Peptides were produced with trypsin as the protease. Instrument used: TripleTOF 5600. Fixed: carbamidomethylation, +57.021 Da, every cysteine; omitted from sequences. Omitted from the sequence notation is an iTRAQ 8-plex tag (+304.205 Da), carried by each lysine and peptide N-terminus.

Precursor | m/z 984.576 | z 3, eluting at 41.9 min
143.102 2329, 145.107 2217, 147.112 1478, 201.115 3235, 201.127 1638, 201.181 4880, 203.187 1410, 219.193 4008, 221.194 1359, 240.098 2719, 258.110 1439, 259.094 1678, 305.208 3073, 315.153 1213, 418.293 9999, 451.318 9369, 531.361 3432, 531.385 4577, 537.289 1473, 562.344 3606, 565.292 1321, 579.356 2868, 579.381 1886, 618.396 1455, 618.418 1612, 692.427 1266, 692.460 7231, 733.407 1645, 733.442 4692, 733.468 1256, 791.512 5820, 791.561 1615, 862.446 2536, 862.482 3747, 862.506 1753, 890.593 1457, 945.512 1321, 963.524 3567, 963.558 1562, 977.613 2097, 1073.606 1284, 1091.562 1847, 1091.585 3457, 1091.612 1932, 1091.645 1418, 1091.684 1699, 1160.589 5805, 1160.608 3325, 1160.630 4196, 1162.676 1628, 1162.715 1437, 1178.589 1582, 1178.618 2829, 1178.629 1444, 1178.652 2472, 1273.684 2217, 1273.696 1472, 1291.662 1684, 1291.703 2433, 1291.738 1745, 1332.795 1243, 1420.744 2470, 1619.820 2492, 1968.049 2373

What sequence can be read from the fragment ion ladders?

Converting the precursor at m/z 984.576 (3+) to neutral mass gives 2950.706 Da.

y fragments, read from the C-terminus, starting with one water and one proton (19.018):
y1 451.318: +432.300 = K(+304.21)
y2 579.381: +128.063 = Q
y3 692.460: +113.079 = L/I
y5 890.593: +198.133 = tentatively V + V
y6 977.613: +87.020 = S
y 1332.795: +355.182 = unidentified residues
What remains between the final y ion and the whole peptide (MH+)? 1618.92 = unidentified residues

We read the b series from the N-terminus, starting from a proton (1.007):
b1 418.293: +417.286 = L/I with the terminal +304.21
b2 531.385: +113.092 = L/I
b3 618.418: +87.033 = S
b4 733.442: +115.024 = D
b5 862.482: +129.040 = E
b6 963.524: +101.042 = T
b7 1091.585: +128.061 = Q
b8 1178.618: +87.033 = S
b9 1291.703: +113.085 = L/I
b10 1420.744: +129.041 = E
b12 1619.820: +199.076 = tentatively A + Q, order unknown

These singly charged ions give only part of the sequence: LLSDETQSLE<gap 199.076><gap 355.182>S<gap 198.133>LQK. L stands for leucine or isoleucine, which have the same mass.

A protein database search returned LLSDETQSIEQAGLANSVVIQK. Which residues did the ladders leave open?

199.076 Da is QA, whose residues add up to 199.096.
355.182 Da is GLAN, whose residues add up to 355.186.
198.133 Da is VV, whose residues add up to 198.137.
Whole peptide: calculated 2950.644 Da, measured 2950.706.

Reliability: 0.99
Interpreted peaks: 451.318 is y1, 579.381 is y2, 692.460 is y3, 890.593 is y5, 977.613 is y6, 1091.684 is y7, 1162.715 is y8, 1332.795 is y10, 418.293 is b1, 531.385 is b2, 618.418 is b3, 733.442 is b4, 862.482 is b5, 963.524 is b6, 1091.585 is b7, 1178.618 is b8, 1291.703 is b9, 1420.744 is b10, 1619.820 is b12, 562.344 is y2-NH3, 945.512 is b6-H2O, 1160.608 is b8-H2O, 1273.696 is b9-H2O, 240.098 is internal EQ-H2O, 258.110 is internal EQ